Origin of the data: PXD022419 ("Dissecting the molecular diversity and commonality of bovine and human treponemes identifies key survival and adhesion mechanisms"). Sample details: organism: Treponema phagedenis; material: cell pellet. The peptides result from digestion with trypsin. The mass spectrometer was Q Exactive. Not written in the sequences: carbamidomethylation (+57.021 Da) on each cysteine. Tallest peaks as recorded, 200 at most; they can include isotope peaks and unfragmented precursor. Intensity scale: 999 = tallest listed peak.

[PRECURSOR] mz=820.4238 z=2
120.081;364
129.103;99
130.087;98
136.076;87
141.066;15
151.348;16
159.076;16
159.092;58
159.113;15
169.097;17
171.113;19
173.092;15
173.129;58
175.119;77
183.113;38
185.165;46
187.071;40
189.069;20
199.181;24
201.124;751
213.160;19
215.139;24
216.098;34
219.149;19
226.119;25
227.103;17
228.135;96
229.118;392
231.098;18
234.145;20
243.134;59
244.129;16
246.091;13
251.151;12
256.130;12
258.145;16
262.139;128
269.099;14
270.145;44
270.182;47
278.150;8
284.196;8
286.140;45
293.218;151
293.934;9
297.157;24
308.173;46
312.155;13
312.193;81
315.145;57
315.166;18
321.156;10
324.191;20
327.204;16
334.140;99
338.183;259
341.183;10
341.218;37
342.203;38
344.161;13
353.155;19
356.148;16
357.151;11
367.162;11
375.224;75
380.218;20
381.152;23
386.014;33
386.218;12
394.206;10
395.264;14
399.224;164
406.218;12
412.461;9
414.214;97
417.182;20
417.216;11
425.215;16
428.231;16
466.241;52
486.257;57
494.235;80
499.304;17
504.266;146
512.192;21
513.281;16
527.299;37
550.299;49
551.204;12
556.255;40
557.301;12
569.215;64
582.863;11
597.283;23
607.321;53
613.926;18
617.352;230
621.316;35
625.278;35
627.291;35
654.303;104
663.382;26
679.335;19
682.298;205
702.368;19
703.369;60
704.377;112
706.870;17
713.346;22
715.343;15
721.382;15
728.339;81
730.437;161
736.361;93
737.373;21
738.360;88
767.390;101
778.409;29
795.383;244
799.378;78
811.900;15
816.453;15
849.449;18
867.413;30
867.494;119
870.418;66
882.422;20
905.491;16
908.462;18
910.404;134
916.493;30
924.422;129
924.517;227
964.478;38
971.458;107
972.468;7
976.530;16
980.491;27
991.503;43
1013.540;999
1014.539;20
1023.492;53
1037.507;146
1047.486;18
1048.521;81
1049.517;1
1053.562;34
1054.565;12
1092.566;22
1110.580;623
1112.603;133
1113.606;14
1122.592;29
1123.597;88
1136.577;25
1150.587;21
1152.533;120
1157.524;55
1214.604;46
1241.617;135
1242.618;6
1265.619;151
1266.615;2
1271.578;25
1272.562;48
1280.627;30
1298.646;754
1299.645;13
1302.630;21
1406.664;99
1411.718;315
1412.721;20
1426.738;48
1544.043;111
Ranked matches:
#1 DILGMGEGHIIELDK | 99%
Elemental formula: C71H118N18O24S | Monoisotopic mass: 1638.8287 Da | Error: +2.6 ppm | Explained intensity: 44% | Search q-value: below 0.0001 | From protein: Flagellar motor switch protein FliN (fliN, A0A0B7H0B5) | Protein positions: 319-333 | Precursor neutral mass: 1638.833 Da | Order not shown by the fragments: D1-I2, D14-K15
Annotation:
ion	m/z
y1-H2O	129.10
y1-NH3	130.09
GE-CO internal	159.08
LG internal	171.11
GE internal	187.07
GM internal	189.07
a2	201.12
IE-CO internal	215.14
b2	229.12
IE internal	243.13
y2-H2O	244.13
GMG internal	246.09
HI internal	251.15
y2	262.14
ILG internal	284.20
GHI internal	308.17
b3-H2O	324.19
b3	342.20
y3	375.22
GEGH internal	381.15
b4	399.22
y4-H2O	486.26
y4	504.27
y5	617.35
y11²⁺	621.32
y6	730.44
b14-H2O²⁺	738.36
y7	867.49
b9	910.40
y8	924.52
b10	1023.49
y9	1053.56
y9 13C	1054.57
y10-H2O	1092.57
y10	1110.58
b11	1136.58
y11	1241.62
y11 13C	1242.62
b12	1265.62
b12 13C	1266.62
y12-H2O	1280.63
y12	1298.65
y12 13C	1299.65
y13	1411.72
y13 13C	1412.72